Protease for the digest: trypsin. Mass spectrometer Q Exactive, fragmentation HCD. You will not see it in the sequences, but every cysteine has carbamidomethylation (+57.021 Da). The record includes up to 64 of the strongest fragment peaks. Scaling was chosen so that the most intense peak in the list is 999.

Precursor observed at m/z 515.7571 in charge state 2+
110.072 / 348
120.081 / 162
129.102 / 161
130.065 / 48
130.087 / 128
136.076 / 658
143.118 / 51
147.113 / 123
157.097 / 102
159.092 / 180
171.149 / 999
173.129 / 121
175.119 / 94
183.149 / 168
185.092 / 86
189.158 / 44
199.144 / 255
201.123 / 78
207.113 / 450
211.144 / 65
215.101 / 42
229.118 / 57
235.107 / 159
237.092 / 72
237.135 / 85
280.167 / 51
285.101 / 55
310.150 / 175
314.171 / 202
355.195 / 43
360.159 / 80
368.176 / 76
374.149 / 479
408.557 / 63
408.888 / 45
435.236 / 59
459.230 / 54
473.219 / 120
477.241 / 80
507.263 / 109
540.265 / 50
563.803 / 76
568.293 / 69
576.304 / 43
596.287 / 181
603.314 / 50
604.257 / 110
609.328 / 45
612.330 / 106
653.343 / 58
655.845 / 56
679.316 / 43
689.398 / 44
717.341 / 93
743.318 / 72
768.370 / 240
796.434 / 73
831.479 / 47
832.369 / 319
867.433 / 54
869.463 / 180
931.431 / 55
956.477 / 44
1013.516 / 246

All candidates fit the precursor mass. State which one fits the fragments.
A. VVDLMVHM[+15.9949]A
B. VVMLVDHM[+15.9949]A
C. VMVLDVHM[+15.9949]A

Select A (VVDLMVHM[+15.9949]A). A count of matched b and y ions gives 9 for A, 5 for B and 4 for C.

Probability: 99%
Fragment assignments: 237.092 -> y2, 374.149 -> y3, 473.219 -> y4, 604.257 -> y5, 717.341 -> y6, 832.369 -> y7, 931.431 -> y8, 199.144 -> b2, 314.171 -> b3, 310.150 -> y3-CH4SO, 653.343 -> y6-CH4SO, 768.370 -> y7-CH4SO, 171.149 -> a2, 360.159 -> internal DLM, 368.176 -> internal MVH, 459.230 -> internal VDLM, 110.072 -> immonium H